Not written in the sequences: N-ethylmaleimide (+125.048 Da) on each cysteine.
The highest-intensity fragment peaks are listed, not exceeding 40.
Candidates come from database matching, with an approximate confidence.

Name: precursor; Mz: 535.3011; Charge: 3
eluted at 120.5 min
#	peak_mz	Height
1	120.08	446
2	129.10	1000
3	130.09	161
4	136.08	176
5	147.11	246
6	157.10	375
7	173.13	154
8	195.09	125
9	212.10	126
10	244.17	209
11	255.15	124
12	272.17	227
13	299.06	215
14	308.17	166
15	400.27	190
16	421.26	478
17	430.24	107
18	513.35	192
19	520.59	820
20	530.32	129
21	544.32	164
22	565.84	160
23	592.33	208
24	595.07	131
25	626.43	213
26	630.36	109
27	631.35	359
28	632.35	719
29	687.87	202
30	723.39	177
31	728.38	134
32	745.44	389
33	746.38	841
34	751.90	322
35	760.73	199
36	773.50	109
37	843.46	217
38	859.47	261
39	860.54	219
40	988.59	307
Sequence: HGLIPNLLDSGSKPR
ID confidence: 99%
Formula: C70H118N22O21; Theoretical neutral mass: 1602.8842 Da; Precursor mass error: -1.7 ppm; Share of listed intensity explained: 40%; Bond coverage: 10 of 14; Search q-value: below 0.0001; Observed mass: 1602.881 Da; Stretches of unproven order: H1-G2, P5-N6, G11-S12, P14-R15
Matched peaks:
* 272.17 = y2
* 400.27 = y3
* 544.32 = y5
* 631.35 = y6
* 746.38 = y7
* 859.47 = y8
* 430.24 = y8²⁺
* 592.33 = y11²⁺
* 195.09 = b2
* 308.17 = b3
* 421.26 = b4
* 632.35 = b6
* 745.44 = b7
* 728.38 = y7-H2O
* 212.10 = internal PN

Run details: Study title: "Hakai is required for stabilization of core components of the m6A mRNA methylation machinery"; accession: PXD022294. The specimen is from Drosophila melanogaster. Sample conditions: strain: S2R+; material: cells; genotype: control knockdown (lacZ dsRNA). Digestion enzyme: trypsin. Instrument used: Q Exactive Plus. Fragmentation used: HCD.